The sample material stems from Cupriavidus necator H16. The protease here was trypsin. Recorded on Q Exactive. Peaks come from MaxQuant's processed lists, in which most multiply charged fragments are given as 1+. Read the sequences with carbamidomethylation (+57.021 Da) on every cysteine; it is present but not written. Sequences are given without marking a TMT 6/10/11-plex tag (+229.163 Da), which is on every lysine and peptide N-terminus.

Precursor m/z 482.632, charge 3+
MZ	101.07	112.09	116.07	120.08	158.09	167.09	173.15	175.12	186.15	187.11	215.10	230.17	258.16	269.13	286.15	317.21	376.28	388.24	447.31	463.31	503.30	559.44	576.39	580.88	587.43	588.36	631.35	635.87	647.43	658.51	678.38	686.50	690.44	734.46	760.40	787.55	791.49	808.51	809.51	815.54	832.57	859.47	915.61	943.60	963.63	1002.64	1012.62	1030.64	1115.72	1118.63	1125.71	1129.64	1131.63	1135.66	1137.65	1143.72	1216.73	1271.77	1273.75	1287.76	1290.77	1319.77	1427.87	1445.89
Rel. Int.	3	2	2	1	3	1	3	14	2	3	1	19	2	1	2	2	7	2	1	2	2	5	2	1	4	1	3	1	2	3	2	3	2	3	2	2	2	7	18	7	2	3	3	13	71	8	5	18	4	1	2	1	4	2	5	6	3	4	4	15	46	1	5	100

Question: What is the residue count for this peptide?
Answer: Number of residues: 8.

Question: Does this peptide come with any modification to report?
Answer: Modifications to report: none.

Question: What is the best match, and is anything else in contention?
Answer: KVEQSLQR [0.99]

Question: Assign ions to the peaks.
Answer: 175.12 (y1), 503.30 (y4), 631.35 (y5), 760.40 (y6), 859.47 (y7), 587.43 (b1), 686.50 (b2), 815.54 (b3), 943.60 (b4), 1030.64 (b5), 1143.72 (b6), 1271.77 (b7), 158.09 (y1-NH3), 286.15 (y2-NH3), 1012.62 (b5-H2O), 1125.71 (b6-H2O), 559.44 (a1), 658.51 (a2), 787.55 (a3), 915.61 (a4), 1002.64 (a5), 1115.72 (a6), 1445.89 (p), 101.07 (immonium Q), 112.09 (immonium R-NH3), 230.17 (whole tag)

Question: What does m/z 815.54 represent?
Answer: m/z 815.54 is labelled b3, which refers to the first 3 residues (KVE), charge 1+.